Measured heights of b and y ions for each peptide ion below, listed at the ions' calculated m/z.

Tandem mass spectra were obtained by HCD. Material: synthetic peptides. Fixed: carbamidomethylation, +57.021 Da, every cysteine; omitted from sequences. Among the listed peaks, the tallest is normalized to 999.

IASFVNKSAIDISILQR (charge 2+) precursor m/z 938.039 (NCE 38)
<pre>
• 175.119;319 = y(1)
• 185.128;403 = b(2)
• 272.160;452 = b(3)
• 303.178;114 = y(2)
• 416.262;122 = y(3)
• 529.346;43 = y(4)
• 616.378;212 = y(5)
• 729.462;916 = y(6)
• 844.489;268 = y(7)
• 957.573;225 = y(8)
• 1028.610;518 = y(9)
• 1115.642;999 = y(10)
• 1243.737;311 = y(11)
• 1357.780;486 = y(12)
• 1456.848;113 = y(13)
</pre>

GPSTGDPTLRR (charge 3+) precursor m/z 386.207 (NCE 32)
<pre>
• 155.081;93 = b(2)
• 175.119;97 = y(1)
• 222.656;4 = y(3)++
• 242.114;14 = b(3)
• 273.180;7 = y(4)++
• 321.706;999 = y(5)++
• 331.220;5 = y(2)
• 343.161;2 = b(4)
• 379.219;10 = y(6)++
• 407.730;51 = y(7)++
• 444.304;10 = y(3)
• 458.254;86 = y(8)++
• 491.751;3 = b(10)++
• 501.770;268 = y(9)++
• 515.210;2 = b(6)
• 545.352;19 = y(4)
• 550.296;3 = y(10)++
• 642.405;32 = y(5)
• 757.432;2 = y(6)
• 814.453;7 = y(7)
</pre>

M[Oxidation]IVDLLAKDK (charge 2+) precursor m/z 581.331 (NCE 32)
<pre>
• 147.113;106 = y(1)
• 261.127;704 = b(2)
• 262.140;285 = y(2)
• 344.224;13 = y(6)++
• 360.195;371 = b(3)
• 390.235;272 = y(3)
• 401.737;13 = y(7)++
• 451.271;98 = y(8)++
• 461.272;358 = y(4)
• 475.222;160 = b(4)
• 507.813;30 = y(9)++
• 574.356;250 = y(5)
• 588.306;59 = b(5)
• 687.440;257 = y(6)
• 701.390;17 = b(6)
• 772.427;10 = b(7)
• 802.467;579 = y(7)
• 901.535;999 = y(8)
• 1014.619;89 = y(9)
</pre>

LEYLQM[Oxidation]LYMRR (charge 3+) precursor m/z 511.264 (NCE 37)
<pre>
• 175.119;713 = y(1)
• 243.134;727 = b(2)
• 331.220;65 = y(2)
• 406.197;118 = b(3)
• 443.225;139 = y(6)++
• 507.255;314 = y(7)++
• 563.797;369 = y(8)++
• 645.328;999 = y(9)++
• 647.340;44 = b(5)
• 709.850;397 = y(10)++
</pre>

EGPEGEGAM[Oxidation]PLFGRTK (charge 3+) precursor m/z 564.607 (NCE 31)
<pre>
• 147.113;323 = y(1)
• 187.071;150 = b(2)
• 284.124;259 = b(3)
• 409.748;279 = y(7)++
• 413.167;79 = b(4)
• 461.283;207 = y(4)
• 483.266;127 = y(8)++
• 518.784;65 = y(9)++
• 608.352;592 = y(5)
• 611.816;139 = y(11)++
• 640.327;999 = y(12)++
• 704.848;184 = y(13)++
• 753.375;127 = y(14)++
• 818.488;709 = y(7)
</pre>

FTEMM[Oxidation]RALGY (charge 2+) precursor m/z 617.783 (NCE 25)
<pre>
• 182.081;425 = y(1)
• 239.103;967 = y(2)
• 249.123;629 = b(2)
• 352.187;163 = y(3)
• 363.684;5 = y(6)++
• 378.166;200 = b(3)
• 406.675;50 = b(6)++
• 423.224;24 = y(4)
• 442.194;418 = b(7)++
• 493.725;129 = y(8)++
• 498.736;279 = b(8)++
• 509.206;48 = b(4)
• 527.246;221 = b(9)++
• 544.249;264 = y(9)++
• 579.325;202 = y(5)
• 656.242;23 = b(5)
• 726.360;319 = y(6)
• 812.343;68 = b(6)
• 857.401;559 = y(7)
• 883.380;334 = b(7)
• 986.443;999 = y(8)
• 996.464;594 = b(8)
• 1053.486;174 = b(9)
• 1087.491;263 = y(9)
</pre>

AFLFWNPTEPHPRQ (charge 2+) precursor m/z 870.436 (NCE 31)
<pre>
• 219.113;340 = b(2)
• 303.178;25 = y(2)
• 332.197;518 = b(3)
• 400.230;298 = y(3)
• 479.265;127 = b(4)
• 481.246;84 = y(8)++
• 537.289;28 = y(4)
• 538.268;37 = y(9)++
• 631.307;37 = y(10)++
• 634.342;559 = y(5)
• 665.345;96 = b(5)
• 704.841;52 = y(11)++
• 761.383;34 = y(12)++
• 763.385;85 = y(6)
• 779.388;63 = b(6)
• 797.402;12 = b(13)++
• 864.432;69 = y(7)
• 961.485;999 = y(8)
• 1075.528;428 = y(9)
• 1106.531;17 = b(9)
• 1261.607;251 = y(10)
• 1340.642;31 = b(11)
• 1408.676;73 = y(11)
• 1521.760;13 = y(12)
</pre>

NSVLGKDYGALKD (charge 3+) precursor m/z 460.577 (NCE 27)
<pre>
• 134.045;121 = y(1)
• 202.082;212 = b(2)
• 262.140;262 = y(2)
• 301.151;157 = b(3)
• 375.224;59 = y(3)
• 414.235;58 = b(4)
• 439.224;33 = b(8)++
• 446.261;38 = y(4)
• 455.237;151 = y(8)++
• 483.748;483 = y(9)++
• 503.282;170 = y(5)
• 540.290;999 = y(10)++
• 589.824;332 = y(11)++
• 633.340;186 = y(12)++
• 666.346;81 = y(6)
• 781.373;101 = y(7)
• 966.489;118 = y(9)
</pre>

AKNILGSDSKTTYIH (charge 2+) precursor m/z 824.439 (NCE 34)
<pre>
• 156.077;999 = y(1)
• 200.139;431 = b(2)
• 269.161;172 = y(2)
• 314.182;216 = b(3)
• 427.266;145 = b(4)
• 432.224;48 = y(3)
• 533.272;52 = y(4)
• 540.350;69 = b(5)
• 634.320;50 = y(5)
• 762.414;29 = y(6)
• 849.446;48 = y(7)
• 1051.505;31 = y(9)
• 1108.527;219 = y(10)
• 1221.611;172 = y(11)
• 1379.717;30 = b(13)
• 1492.801;64 = b(14)
</pre>

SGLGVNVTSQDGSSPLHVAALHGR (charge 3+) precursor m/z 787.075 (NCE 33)
<pre>
• 175.119;488 = y(1)
• 232.140;260 = y(2)
• 258.145;348 = b(3)
• 315.166;596 = b(4)
• 369.199;342 = y(3)
• 414.235;116 = b(5)
• 430.746;193 = y(8)++
• 482.283;167 = y(4)
• 535.815;117 = y(10)++
• 553.320;190 = y(5)
• 624.358;436 = y(6)
• 627.346;131 = b(7)
• 651.357;383 = y(13)++
• 708.871;193 = y(14)++
• 723.426;357 = y(7)
• 728.394;119 = b(8)
• 772.900;128 = y(15)++
• 816.416;645 = y(16)++
• 860.485;329 = y(8)
• 866.940;999 = y(17)++
• 916.474;349 = y(18)++
• 973.496;621 = y(19)++
• 1051.541;164 = y(21)++
• 1064.543;290 = b(22)++
• 1070.622;321 = y(10)
</pre>